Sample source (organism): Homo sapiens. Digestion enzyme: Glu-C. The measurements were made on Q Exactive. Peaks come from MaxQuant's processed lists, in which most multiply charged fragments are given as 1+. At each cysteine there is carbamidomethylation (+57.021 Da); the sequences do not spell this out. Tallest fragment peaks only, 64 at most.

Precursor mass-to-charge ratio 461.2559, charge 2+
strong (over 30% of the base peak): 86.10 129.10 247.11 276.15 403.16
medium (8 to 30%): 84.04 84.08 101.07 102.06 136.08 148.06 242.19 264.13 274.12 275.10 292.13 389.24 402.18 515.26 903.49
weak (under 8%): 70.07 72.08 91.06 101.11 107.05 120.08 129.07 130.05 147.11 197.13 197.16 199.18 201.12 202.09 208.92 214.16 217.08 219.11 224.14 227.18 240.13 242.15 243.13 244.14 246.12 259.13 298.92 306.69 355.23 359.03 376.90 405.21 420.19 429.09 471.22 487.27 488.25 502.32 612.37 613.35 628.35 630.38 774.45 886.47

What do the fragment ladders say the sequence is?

The precursor at m/z 461.2559 with charge 2+ has a neutral mass of 920.497 Da.

From the C-terminus, the y series, with water plus one proton (19.018) as its origin:
y1 148.06: +129.04 = E
y2 276.15: +128.09 = K
y3 389.24: +113.09 = L/I
y4 502.32: +113.08 = L/I
y5 630.38: +128.06 = Q
Intact peptide (MH+) less the final y ion: 291.12 = a gap that may be Q + Y (this step gives no order)

b ladder (N-terminus first), start = proton (1.007):
b2 292.13: +291.12 = a gap that may be Q + Y (this step gives no order)
b3 420.19: +128.06 = Q
b ion 774.45: +354.26 = an unassigned stretch
Taking water and the last b ion from MH+ leaves 129.04 = E

These singly charged ions give only part of the sequence: [gap 291.12]QLLKE. I and L are not distinguished.

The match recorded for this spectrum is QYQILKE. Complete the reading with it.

Gap 291.12 -> QY (291.122)
The peptide's calculated mass is 920.497 Da.

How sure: very high, 99%
What each peak is:
276.15 → y2
86.10 → imm(L/I)
403.16 → b3-NH3
101.07 → a1
84.08 → imm(K-NH3)
515.26 → b4-H2O
84.04 → imm(E-H2O)
148.06 → y1
402.18 → b3-H2O
242.19 → LK internal
389.24 → y3
136.08 → imm(Y)
292.13 → b2
264.13 → a2
275.10 → b2-NH3
102.06 → imm(E)
274.12 → b2-H2O
613.35 → y5-NH3
628.35 → b5-H2O
502.32 → y4
259.13 → y2-NH3
774.45 → b6
306.69 → y5-H2O++
130.05 → y1-H2O
420.19 → b3
242.15 → QI internal
214.16 → QI-CO internal
630.38 → y5
199.18 → IL-CO internal
405.21 → YQI internal
612.37 → y5-H2O
101.11 → imm(K)
227.18 → IL internal
355.23 → QIL internal